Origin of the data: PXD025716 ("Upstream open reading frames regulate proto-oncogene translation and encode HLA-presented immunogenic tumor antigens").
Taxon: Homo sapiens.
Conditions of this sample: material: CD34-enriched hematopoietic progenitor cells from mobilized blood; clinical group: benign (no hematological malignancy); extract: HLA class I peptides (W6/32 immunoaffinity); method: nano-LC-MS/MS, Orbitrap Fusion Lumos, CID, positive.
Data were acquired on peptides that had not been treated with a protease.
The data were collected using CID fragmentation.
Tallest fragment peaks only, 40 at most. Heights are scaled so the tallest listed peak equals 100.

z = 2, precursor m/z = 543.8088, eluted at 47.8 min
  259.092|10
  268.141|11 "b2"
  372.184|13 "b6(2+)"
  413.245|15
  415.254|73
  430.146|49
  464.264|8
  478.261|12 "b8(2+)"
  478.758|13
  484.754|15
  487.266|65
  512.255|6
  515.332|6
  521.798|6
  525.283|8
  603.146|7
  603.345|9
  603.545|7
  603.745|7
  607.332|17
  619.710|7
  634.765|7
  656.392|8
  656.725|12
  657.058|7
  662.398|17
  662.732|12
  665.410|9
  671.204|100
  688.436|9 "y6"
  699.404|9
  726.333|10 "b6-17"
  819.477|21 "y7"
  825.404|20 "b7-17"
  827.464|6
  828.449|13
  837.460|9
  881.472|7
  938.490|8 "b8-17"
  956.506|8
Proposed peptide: [Gln->pyro-Glu]-QRMSTRVLL
How sure: very strong, 99%
Also possible: -
Molecular formula: C46H83N15O13S
Calculated monoisotopic mass: 1085.6015 Da
Precursor mass error: +1.4 ppm
Intensity explained: 16%
Backbone bonds with an ion: 4 of 8
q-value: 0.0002
Protein match: Eukaryotic translation initiation factor 3 subunit A (EIF3A, Q14152)
Protein positions: 316-324
Protein's organism: Homo sapiens
Order not shown by the fragments: Q1-R2, S4-R6, V7-L8